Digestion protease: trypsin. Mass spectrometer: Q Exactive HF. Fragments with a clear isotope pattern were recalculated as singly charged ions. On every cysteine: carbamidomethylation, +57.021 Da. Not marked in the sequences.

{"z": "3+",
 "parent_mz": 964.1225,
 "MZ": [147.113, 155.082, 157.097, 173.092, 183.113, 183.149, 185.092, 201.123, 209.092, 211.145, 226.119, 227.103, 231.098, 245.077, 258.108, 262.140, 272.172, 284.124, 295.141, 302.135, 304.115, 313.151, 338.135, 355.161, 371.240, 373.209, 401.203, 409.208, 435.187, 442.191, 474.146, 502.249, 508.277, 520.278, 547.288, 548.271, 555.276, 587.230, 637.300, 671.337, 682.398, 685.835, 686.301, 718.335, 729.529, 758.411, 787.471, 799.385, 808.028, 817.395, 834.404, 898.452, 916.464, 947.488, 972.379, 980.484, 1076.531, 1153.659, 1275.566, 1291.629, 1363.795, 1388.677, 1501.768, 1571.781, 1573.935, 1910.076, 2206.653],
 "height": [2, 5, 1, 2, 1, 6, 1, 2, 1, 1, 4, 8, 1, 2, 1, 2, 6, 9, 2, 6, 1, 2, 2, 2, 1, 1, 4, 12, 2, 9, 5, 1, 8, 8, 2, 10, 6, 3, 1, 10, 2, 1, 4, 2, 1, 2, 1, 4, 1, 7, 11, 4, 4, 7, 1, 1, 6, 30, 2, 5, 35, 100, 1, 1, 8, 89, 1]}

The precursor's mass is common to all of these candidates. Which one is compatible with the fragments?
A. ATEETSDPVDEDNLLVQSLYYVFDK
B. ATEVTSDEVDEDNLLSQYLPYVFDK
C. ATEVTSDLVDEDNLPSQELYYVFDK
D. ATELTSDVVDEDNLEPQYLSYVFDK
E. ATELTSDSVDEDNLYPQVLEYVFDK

C fits best. Number of matched b and y ions: 9 for A, 9 for B, 18 for C, 13 for D and 8 for E.

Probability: 99%
Identified fragments:
m/z 147.11: y1
m/z 155.08: b2-H2O
m/z 157.10: int PS-CO
m/z 173.09: b2
m/z 183.11: int VT-H2O
m/z 183.15: int LP-CO
m/z 185.09: int PS
m/z 201.12: int VT
m/z 211.15: int LP
m/z 231.10: int TE
m/z 245.08: int DE
m/z 258.11: int QE
m/z 262.14: y2
m/z 284.12: b3-H2O
m/z 295.14: int PSQ-H2O
m/z 302.14: b3
m/z 304.12: int TSD
m/z 313.15: int PSQ
m/z 373.21: a4
m/z 401.20: b4
m/z 409.21: y3
m/z 442.19: int PSQE
m/z 474.15: int DEDN
m/z 502.25: b5
m/z 508.28: y4
m/z 555.28: int PSQEL
m/z 671.34: y5
m/z 685.84: y11-H2O^2
m/z 686.30: b7-H2O
m/z 799.39: b8-H2O
m/z 817.40: b8
m/z 834.40: y6
m/z 898.45: b9-H2O
m/z 916.46: b9
m/z 947.49: y7
m/z 1076.53: y8
m/z 1275.57: b12
m/z 1291.63: y10
m/z 1388.68: y11
m/z 1501.77: y12